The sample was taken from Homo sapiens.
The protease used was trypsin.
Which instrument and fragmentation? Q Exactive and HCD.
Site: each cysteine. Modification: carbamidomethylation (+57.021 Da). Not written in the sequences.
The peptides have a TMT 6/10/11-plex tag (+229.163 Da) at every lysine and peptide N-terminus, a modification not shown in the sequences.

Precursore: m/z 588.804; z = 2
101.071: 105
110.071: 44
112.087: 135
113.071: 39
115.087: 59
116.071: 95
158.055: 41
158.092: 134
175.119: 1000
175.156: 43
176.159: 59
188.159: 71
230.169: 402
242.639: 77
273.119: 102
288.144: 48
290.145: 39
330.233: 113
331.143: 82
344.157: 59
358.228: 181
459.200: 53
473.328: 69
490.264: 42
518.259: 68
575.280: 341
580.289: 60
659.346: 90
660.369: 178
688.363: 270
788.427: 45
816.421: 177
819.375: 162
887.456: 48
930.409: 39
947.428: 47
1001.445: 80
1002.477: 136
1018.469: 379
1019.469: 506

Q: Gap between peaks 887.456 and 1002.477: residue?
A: Taking the difference yields 115.021, in agreement with aspartate (D), residue mass 115.027.

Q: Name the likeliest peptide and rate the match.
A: {"QCGLQADR": "firm"}

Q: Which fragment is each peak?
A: 175.119 -> y1, 290.145 -> y2, 659.346 -> y6, 819.375 -> y7, 358.228 -> b1, 518.259 -> b2, 575.280 -> b3, 688.363 -> b4, 816.421 -> b5, 887.456 -> b6, 1002.477 -> b7, 158.092 -> y1-NH3, 273.119 -> y2-NH3, 344.157 -> y3-NH3, 330.233 -> a1, 490.264 -> a2, 660.369 -> a4, 788.427 -> a5, 580.289 -> p-NH3²⁺, 331.143 -> internal-CGL, 459.200 -> internal-CGLQ, 101.071 -> immonium Q, 112.087 -> immonium R-NH3, 230.169 -> cleaved tag

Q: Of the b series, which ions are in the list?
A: b1, b2, b3, b4, b5, b6 and b7.